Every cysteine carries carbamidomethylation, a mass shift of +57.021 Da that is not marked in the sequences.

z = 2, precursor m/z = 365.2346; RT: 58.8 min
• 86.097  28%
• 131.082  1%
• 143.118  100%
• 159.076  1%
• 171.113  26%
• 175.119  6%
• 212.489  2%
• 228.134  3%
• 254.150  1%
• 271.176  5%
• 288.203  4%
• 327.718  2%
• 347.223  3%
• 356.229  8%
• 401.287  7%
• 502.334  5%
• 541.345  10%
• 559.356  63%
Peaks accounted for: 86.097 [Imm-L/I], 131.082 [int. GT-CO], 143.118 [a2], 159.076 [int. GT], 171.113 [b2], 175.119 [y1], 228.134 [b3], 271.176 [y2-NH3], 288.203 [y2], 327.718 [y6-H2O++], 356.229 [parent-H2O++], 401.287 [y3], 502.334 [y4], 541.345 [y5-H2O], 559.356 [y5]
Best match: GLGTLLR
Reliability: 99%
Competing matches: -
Modifications: none
Formula: C32H60N10O9
Calculated monoisotopic mass: 728.4545 Da
Precursor mass error: +0.2 ppm
Matched intensity: 98%
Bond coverage: 5 of 6
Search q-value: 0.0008
Protein match: Membrane protein (CNAG_00309, J9VEK1)
Location: 505-511
Taxon: Cryptococcus neoformans
Neutral mass: 728.455 Da
Order not fixed by the main ion series: G1-L2

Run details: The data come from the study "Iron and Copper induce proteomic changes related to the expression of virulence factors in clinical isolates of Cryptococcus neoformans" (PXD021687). The sample comes from Cryptococcus neoformans VNI. Recorded for this sample: strain: clinical isolate 2807 (VNI); material: cytoplasmic protein extract of yeast cells; medium: minimal medium. The proteins were cleaved with trypsin. Recorded on Q Exactive HF.